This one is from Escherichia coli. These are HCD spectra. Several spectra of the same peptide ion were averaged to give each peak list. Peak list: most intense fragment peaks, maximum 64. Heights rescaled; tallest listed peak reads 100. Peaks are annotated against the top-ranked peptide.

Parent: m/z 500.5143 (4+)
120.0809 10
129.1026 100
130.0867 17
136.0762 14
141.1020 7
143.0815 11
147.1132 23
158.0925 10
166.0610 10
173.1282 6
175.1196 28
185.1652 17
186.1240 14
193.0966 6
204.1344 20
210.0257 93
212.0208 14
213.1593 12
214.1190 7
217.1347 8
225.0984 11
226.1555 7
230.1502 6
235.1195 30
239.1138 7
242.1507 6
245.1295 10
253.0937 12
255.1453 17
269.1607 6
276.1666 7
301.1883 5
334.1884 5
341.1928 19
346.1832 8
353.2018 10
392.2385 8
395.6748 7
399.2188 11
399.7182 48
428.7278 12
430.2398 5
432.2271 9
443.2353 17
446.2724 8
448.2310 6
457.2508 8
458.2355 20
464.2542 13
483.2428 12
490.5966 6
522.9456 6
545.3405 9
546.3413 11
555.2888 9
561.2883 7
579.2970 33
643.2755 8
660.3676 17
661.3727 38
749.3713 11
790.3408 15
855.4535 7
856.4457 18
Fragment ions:
* 129.1026 = y1-H2O
* 147.1132 = y1
* 204.1344 = y2
* 341.1928 = y3
* 130.0867 = y1-NH3
* 443.2353 = y15 4+
* 186.1240 = y2-H2O
* 749.3713 = y7
* 555.2888 = y5
* 346.1832 = b8 3+
* 230.1502 = b2
Top hit: TKPHVN[HexNAc]VGTIGHVDHGK, probability 55%; or TKPHVNVGT[HexNAc]IGHVDHGK, probability 30%
Positional isomers that this scan does not fully resolve.